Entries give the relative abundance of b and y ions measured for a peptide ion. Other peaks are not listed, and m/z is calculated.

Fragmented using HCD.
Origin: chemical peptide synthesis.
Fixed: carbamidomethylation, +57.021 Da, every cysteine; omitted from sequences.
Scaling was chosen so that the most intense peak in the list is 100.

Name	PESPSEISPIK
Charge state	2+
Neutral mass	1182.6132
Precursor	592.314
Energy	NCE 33
# mass;height;ion
147.113;22;y1
227.103;100;b2
260.197;4;y2
314.135;60;b3
357.250;43;y3
411.187;1;b4
435.750;14;y8++
444.282;36;y4
479.266;7;y9++
498.219;2;b5
557.366;14;y5
627.262;6;b6
686.408;6;y6
740.346;3;b7
773.440;15;y7
827.378;5;b8
870.493;66;y8
924.431;2;b9
957.525;93;y9
1037.515;1;b10
1086.568;31;y10

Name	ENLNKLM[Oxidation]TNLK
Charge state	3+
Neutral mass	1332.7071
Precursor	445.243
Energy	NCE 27
# mass;height;ion
147.113;13;y1
244.093;8;b2
260.197;7;y2
311.665;2;y5++
368.207;9;y6++
374.240;9;y3
432.255;54;y7++
475.287;32;y4
489.276;100;y8++
545.818;54;y9++
599.315;2;b5
602.840;12;y10++
622.323;30;y5
735.407;23;y6
863.502;4;y7
977.545;2;y8

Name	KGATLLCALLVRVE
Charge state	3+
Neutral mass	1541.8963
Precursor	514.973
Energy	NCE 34
# mass;height;ion
148.060;6;y1
247.129;4;y2
257.161;2;b3
292.692;6;b6++
308.195;6;y5++
358.208;3;b4
364.737;2;y6++
372.707;10;b7++
403.230;17;y3
408.226;5;b8++
471.293;28;b5
480.271;1;y8++
502.298;85;y4
584.377;34;b6
615.382;100;y5
648.895;5;b12++
728.466;35;y6
744.407;15;b7
799.504;22;y7
815.444;38;b8
928.528;13;b9
959.534;6;y8
1041.613;1;b10

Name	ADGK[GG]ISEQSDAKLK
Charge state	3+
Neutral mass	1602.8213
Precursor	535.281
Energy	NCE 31
# mass;height;ion
147.113;17;y1
187.071;52;b2
230.168;5;y4++
243.619;1;b4++
244.093;6;b3
260.197;17;y2
287.682;4;y5++
300.161;17;b5++
331.198;12;y6++
343.677;2;b6++
388.292;12;y3
395.227;11;y7++
408.198;4;b7++
459.329;33;y4
459.748;8;y8++
472.228;2;b8++
486.231;28;b4
503.264;42;y9++
515.744;2;b9++
559.806;45;y10++
573.257;3;b10++
574.356;35;y5
599.315;25;b5
661.388;100;y6
680.875;34;y11++
686.347;12;b6
709.386;92;y12++
766.899;44;y13++
789.446;32;y7
815.389;13;b7
918.489;14;y8
943.448;3;b8
1005.521;38;y9
1030.480;2;b9
1118.605;19;y10
1145.507;1;b10
1216.544;2;b11

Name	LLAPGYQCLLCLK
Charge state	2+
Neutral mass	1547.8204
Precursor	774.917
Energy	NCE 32
# mass;height;ion
147.113;10;y1
227.175;62;b2
260.197;10;y2
298.213;9;b3
420.228;20;y3
533.312;10;y4
549.278;2;y8++
626.315;100;y10++
646.396;6;y5
661.833;19;y11++
806.426;14;y6
903.439;2;b8
934.485;10;y7
1097.548;6;y8
1154.570;14;y9
1251.622;24;y10
1322.660;6;y11

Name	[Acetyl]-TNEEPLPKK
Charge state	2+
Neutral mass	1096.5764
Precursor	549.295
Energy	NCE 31
# mass;height;ion
147.113;17;y1
258.108;9;b2
275.208;9;y2
291.702;2;y5++
372.261;100;y3
387.151;30;b3
477.766;18;y8++
485.345;8;y4
516.194;13;b4
582.397;90;y5
613.246;3;b5
711.440;20;y6
840.483;24;y7
954.525;19;y8

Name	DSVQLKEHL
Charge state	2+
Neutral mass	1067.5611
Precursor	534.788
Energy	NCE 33
# mass;height;ion
132.102;12;y1
203.066;86;b2
269.161;100;y2
302.135;27;b3
384.224;38;y6++
398.203;43;y3
430.193;31;b4
433.758;89;y7++
469.241;59;b8++
477.274;58;y8++
526.298;100;y4
543.277;9;b5
639.382;76;y5
767.441;49;y6
800.415;18;b7
866.509;15;y7
937.474;7;b8

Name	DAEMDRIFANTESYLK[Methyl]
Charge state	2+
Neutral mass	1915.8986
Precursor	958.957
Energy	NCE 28
# mass;height;ion
161.128;29;y1
274.213;19;y2
316.114;8;b3
437.276;9;y3
524.308;28;y4
632.785;3;b11++
678.370;49;y11++
718.282;2;b6
754.398;3;y6
801.403;24;y13++
831.367;4;b7
865.925;3;y14++
868.441;4;y7
901.443;100;y15++
939.478;14;y8
978.435;7;b8
1049.472;4;b9
1086.547;22;y9
1163.515;8;b10
1199.631;7;y10
1393.605;18;b12
1480.637;7;b13
1643.701;12;b14
1756.785;15;b15

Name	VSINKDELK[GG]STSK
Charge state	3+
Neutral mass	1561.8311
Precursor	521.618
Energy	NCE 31
# mass;height;ion
147.113;8;y1
187.108;11;b2
234.145;4;y2
335.193;2;y3
422.225;12;y4
575.309;14;y9++
632.331;38;y10++
657.357;3;b6
664.362;11;y5
665.354;3;b11++
688.873;38;y11++
732.389;100;y12++
777.446;3;y6
786.399;4;b7
899.483;3;b8
906.489;4;y7
1021.516;14;y8
1149.611;5;y9

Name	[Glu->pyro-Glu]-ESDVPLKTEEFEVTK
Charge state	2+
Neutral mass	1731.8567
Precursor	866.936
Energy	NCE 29
# mass;height;ion
147.113;12;y1
248.160;35;y2
314.098;6;b3
347.229;13;y3
413.167;24;b4
476.271;5;y4
510.219;7;b5
555.787;11;y9++
612.330;3;y10++
623.340;7;y5
660.856;100;y11++
710.390;23;y12++
752.383;4;y6
767.904;1;y13++
793.883;2;b14++
852.446;3;b8
881.425;6;y7
981.489;2;b9
982.473;23;y8
1110.568;17;y9
1223.652;5;y10
1257.600;1;b11
1320.705;23;y11
1386.642;5;b12
1485.711;3;b13
1586.758;1;b14

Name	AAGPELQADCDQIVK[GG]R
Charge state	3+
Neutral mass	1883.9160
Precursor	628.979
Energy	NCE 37
# mass;height;ion
143.081;20;b2
175.119;49;y1
200.103;8;b3
417.257;35;y2
426.198;7;b5
516.325;100;y3
539.282;13;b6
629.409;59;y4
667.341;5;b7
757.468;27;y5
872.495;17;y6
1032.526;20;y7
1147.552;14;y8
1218.590;17;y9
1346.648;4;y10

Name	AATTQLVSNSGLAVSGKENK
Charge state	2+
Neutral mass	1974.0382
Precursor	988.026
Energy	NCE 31
# mass;height;ion
143.081;8;b2
244.129;13;b3
261.156;20;y2
345.177;7;b4
390.198;7;y3
473.235;28;b5
518.293;8;y4
575.315;28;y5
586.320;32;b6
662.347;75;y6
685.388;12;b7
761.415;17;y7
815.942;7;y16++
832.452;33;y8
916.989;7;y18++
945.536;7;y9
1002.558;20;y10
1030.516;8;b11
1089.590;22;y11
1203.633;22;y12
1214.638;5;b13
1290.665;100;y13
1389.733;57;y14
1502.817;25;y15

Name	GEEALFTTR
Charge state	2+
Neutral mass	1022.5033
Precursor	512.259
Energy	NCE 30
# mass;height;ion
175.119;12;y1
187.071;70;b2
262.645;1;y4++
276.167;8;y2
316.114;25;b3
319.187;3;y5++
377.214;34;y3
387.151;16;b4
500.235;4;b5
524.283;100;y4
637.367;65;y5
708.404;65;y6
837.446;63;y7

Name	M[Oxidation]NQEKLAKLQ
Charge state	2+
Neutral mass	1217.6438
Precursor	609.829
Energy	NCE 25
# mass;height;ion
147.076;25;y1
260.160;25;y2
262.086;12;b2
388.255;12;y3
390.144;12;b3
459.293;12;y4
480.253;31;b8++
519.187;12;b4
536.795;100;b9++
760.366;12;b6
829.514;12;y7
831.403;38;b7
959.498;31;b8